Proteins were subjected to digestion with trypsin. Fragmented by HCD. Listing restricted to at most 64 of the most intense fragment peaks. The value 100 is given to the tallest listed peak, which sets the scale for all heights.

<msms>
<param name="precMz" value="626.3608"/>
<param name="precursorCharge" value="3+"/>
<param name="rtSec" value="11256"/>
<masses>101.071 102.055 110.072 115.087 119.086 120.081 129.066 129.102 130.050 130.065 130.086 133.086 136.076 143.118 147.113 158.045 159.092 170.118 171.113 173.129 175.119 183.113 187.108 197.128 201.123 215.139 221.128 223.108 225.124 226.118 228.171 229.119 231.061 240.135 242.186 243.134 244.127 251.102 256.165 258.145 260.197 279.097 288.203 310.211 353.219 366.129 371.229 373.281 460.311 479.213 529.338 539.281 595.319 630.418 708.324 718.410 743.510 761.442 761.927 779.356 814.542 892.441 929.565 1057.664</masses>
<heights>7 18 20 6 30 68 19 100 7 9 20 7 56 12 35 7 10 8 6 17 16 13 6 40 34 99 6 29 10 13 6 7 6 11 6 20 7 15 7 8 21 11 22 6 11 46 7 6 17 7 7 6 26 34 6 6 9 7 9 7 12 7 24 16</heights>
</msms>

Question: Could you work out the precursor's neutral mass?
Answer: Mass (neutral) 1876.061 Da, computed as (m/z − 1.00728) × 3.

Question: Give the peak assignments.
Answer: y1+ 147.113, y2+ 260.197, y3+ 373.281, y4+ 460.311, y6+ 630.418, y7+ 743.510, y8+ 814.542, y9+ 929.565, y10+ 1057.664, y10++ 529.338, y14++ 761.442, b2+ 243.134, y1-H2O+ 129.102, y1-NH3+ 130.086, y2-H2O+ 242.186, b2-H2O+ 225.124, a1+ 102.055, a2+ 215.139, int. GIS-H2O 240.135, int. GIS 258.145, int. SYD 366.129, int. IGIS 371.229, int. ISYD 479.213, immonium Y 136.076

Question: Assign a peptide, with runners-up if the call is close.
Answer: EIISYDVKDAIGISLLK
Confidence: high

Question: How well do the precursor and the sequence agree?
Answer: Calculated m/z 626.3592 implies an error of +2.6 ppm.

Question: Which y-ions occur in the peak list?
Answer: y1, y2, y3, y4, y6, y7, y8, y9, y10 and y14.